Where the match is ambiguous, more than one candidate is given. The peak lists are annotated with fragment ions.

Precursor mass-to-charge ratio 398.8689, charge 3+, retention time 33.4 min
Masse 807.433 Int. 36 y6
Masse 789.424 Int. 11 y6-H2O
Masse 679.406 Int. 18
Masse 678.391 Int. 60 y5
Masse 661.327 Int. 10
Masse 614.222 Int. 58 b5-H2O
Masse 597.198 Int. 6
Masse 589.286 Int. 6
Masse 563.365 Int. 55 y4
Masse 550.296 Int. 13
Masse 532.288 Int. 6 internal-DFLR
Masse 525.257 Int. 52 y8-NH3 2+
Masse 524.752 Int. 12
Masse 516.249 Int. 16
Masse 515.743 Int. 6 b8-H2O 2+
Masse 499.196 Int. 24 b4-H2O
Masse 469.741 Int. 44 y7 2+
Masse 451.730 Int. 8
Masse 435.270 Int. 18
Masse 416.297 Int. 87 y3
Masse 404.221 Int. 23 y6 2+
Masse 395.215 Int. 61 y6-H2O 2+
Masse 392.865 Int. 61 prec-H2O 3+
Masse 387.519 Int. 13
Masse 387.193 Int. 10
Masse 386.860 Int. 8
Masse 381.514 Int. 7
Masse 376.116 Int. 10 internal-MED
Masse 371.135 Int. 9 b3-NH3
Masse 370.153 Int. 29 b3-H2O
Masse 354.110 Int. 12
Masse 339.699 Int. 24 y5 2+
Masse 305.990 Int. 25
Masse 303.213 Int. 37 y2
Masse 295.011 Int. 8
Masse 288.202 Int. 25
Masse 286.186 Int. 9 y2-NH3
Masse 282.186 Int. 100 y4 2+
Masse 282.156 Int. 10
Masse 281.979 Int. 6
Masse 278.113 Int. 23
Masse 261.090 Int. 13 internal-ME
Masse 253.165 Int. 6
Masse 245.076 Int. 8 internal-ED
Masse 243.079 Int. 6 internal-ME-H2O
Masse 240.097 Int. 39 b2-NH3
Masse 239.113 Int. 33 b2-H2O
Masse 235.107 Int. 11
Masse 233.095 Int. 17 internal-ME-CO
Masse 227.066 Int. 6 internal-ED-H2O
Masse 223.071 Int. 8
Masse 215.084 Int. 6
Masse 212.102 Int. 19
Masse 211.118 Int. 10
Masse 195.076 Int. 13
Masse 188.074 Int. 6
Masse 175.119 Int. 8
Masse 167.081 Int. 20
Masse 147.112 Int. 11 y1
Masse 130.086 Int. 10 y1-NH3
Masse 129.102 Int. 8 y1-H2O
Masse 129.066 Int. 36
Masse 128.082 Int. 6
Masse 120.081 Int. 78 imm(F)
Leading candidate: QQMEDFLRK
ID confidence: 0.99
Modified residues: none
Elemental formula: C51H83N15O16S
Calculated monoisotopic mass: 1193.5863 Da
Precursor mass error: -1.2 ppm
Matched intensity: 72%
Backbone bonds with an ion: 7 of 8
From protein: Putative ankyrin repeat domain-containing protein 26-like protein (ANKRD26P1, Q6NSI1)
Species: Homo sapiens
Neutral mass: 1193.585 Da

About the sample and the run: Sample: Homo sapiens. For digestion, trypsin was used. How were the ions fragmented? By HCD.